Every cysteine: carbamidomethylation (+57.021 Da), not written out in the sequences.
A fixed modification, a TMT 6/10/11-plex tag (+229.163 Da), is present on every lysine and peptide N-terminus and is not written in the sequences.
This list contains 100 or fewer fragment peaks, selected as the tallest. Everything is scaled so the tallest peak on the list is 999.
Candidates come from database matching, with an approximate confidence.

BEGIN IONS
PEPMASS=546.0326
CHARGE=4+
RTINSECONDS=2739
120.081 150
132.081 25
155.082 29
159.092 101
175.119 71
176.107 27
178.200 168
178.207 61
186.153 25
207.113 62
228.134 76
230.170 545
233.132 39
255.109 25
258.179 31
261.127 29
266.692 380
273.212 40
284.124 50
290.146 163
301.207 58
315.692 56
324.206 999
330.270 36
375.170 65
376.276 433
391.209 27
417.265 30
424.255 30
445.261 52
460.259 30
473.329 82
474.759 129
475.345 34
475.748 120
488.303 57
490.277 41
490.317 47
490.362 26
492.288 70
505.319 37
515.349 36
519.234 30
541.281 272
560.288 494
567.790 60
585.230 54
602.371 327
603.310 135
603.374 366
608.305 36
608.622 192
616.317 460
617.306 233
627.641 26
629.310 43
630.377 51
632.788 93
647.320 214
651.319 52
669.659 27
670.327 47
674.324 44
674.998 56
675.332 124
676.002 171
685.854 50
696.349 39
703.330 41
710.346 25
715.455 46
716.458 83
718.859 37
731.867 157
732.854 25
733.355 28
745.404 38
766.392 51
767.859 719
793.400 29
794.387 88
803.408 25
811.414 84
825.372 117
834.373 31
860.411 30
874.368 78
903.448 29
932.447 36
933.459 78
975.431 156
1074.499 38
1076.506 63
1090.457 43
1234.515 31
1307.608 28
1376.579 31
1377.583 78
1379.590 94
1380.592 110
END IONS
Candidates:
1. AGSDSFRPGEWDDRK (0.99)
Error: -0.2 ppm; Explained intensity: 60%; Backbone bonds with an ion: 12 of 14; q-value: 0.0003; From protein: Protein lifeguard 3 (Tmbim1, Q8BJZ3); Taxon: Mus musculus; Measured neutral mass: 2180.101 Da
Matched peaks: 324.21 = y_3++; 767.86 = b_12++; 230.17 = cleaved tag; 560.29 = b_4+; 616.32 = y_8++; 376.28 = y_1+; 266.69 = y_2++; 541.28 = y_11+++; 617.31 = b_10++; 647.32 = b_5+; 120.08 = imm F; 474.76 = y_5++; 475.75 = b_7++; 825.37 = b_13++; 159.09 = imm W; 794.39 = b_6+; 811.41 = y_11++; 933.46 = b_7-NH3+; 567.79 = y_7++; 301.21 = b_1+; 315.69 = y_3-NH3++; 585.23 = int PGEWD; 445.26 = b_3+; 766.39 = a_6+; 630.38 = y_3-NH3+; 284.12 = int PGE; 685.85 = y_9-NH3++; 629.31 = b_5-H2O+; 273.21 = a_1+; 745.40 = y_4-NH3+; 515.35 = y_2-NH3+; 932.45 = y_14-NH3++; 608.31 = b_10-H2O++; 258.18 = y_2-NH3++; 417.27 = a_3+; 860.41 = y_12-NH3++; 903.45 = y_13-H2O++; 155.08 = int PG; 391.21 = int SFR; 627.64 = y_14+++; 710.35 = b_11++

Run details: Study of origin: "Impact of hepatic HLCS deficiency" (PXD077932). The sample was sourced from Mus musculus. The sample: run type: fraction series; material: liver; genotype: Hlcs floxed; time: 24 h fasted; tmt mix: eGFP-injected control and iCre-injected Hlcs liver knockout; fraction: 15. Proteins were digested with trypsin. Mass spectrometer Orbitrap Fusion Lumos, fragmentation HCD.